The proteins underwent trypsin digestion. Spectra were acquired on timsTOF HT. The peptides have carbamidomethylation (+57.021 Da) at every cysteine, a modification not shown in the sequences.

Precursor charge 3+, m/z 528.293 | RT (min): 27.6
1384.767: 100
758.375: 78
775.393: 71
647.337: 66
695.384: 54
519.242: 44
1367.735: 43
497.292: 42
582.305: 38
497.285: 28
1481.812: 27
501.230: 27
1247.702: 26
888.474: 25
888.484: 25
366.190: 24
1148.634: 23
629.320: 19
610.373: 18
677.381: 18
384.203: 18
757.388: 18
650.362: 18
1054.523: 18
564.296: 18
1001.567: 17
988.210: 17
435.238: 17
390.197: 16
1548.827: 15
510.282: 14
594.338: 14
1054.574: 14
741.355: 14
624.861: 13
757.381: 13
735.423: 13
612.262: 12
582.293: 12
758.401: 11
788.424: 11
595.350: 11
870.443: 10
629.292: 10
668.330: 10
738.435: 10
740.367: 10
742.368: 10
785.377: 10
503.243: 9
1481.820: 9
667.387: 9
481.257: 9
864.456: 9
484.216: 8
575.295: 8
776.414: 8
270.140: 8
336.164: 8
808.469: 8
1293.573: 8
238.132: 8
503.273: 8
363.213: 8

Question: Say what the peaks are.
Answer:
y3 +NEK: 390.197
y4 +E: 519.242
y5 +K: 647.337
y6 +Q: 775.393
y7 +I: 888.474
y8 +I: 1001.567
y9 +F: 1148.634
y10 +V: 1247.702
y11 +H: 1384.767
y12 +P: 1481.812
b3 +TPH: 336.164
b4 +V: 435.238
b5 +F: 582.305
b6 +I: 695.384
b7 +I: 808.469
y4-18: 501.230
y5-18: 629.320
y6-18: 757.381
y6-17: 758.375
y11-17: 1367.735
b5-18: 564.296
b6-18: 677.381
internal HVF: 384.203
internal PHVF: 481.257
internal HVFI: 497.285
internal PHVFI: 594.338

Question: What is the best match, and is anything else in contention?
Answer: TPHVFIIQKENEK
Conf.: near certain

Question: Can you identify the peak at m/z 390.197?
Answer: The ion observed at m/z 390.197 is y3. It represents the last 3 residues (NEK), charge 1+.

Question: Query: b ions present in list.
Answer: b3, b4, b5, b6 and b7.

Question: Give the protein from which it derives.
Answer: Thioredoxin family protein (D1632_02510, A0A3M7LGZ9), residues 153 to 165.

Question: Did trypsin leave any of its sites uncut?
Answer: After K9; 1 in total.